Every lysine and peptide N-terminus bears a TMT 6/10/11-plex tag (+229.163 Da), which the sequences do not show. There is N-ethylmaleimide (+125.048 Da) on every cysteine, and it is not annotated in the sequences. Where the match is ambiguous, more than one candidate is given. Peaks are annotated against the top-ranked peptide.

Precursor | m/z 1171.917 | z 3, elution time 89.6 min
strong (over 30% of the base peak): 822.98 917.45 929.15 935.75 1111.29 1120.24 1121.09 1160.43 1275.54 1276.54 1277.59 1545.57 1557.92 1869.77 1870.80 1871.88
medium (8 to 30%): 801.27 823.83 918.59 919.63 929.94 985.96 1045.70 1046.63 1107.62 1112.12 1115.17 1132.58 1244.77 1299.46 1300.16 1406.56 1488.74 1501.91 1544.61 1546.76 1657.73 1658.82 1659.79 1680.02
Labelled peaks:
b13++	822.98
b7+	917.45
b7+ M+1	918.59
b15++	929.15
y18++	935.75
y20-H2O++	1045.70
y21++	1120.24
a9+	1132.58
b9+	1160.43
b10+	1275.54
b10+ M+1	1276.54
y24++	1299.46
b11+	1406.56
y15+	1544.61
y29++	1557.92
y16+	1657.73
y16+ M+1	1658.82
y18+	1869.77
y18+ M+1	1870.80
Candidate: AVLASMDNEN[+0.9840]MHTPDIGGQGTTSQAIQDIIR
ID confidence: 85%
Other possibilities: none found
Mods: deamidation on N10 | Matched intensity: 55% | Cleavages seen: 8 of 30 | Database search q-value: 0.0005 | Organism: Mus musculus | Neutral mass: 3512.729 Da | Order taken from the database: A1-V2, L3-D7, N8-E9, H12-T13, P14-D15, G17-R31

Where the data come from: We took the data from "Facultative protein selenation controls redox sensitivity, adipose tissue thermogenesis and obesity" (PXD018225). In terms of species, the sample is from Mus musculus. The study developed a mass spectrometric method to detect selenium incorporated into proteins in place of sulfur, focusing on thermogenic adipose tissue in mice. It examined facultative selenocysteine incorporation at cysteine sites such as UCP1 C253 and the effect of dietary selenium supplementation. enzyme=trypsin. Precursors were fragmented using CID; instrument: LTQ Orbitrap Velos. The fragment scans are low resolution (about ±0.5 m/z).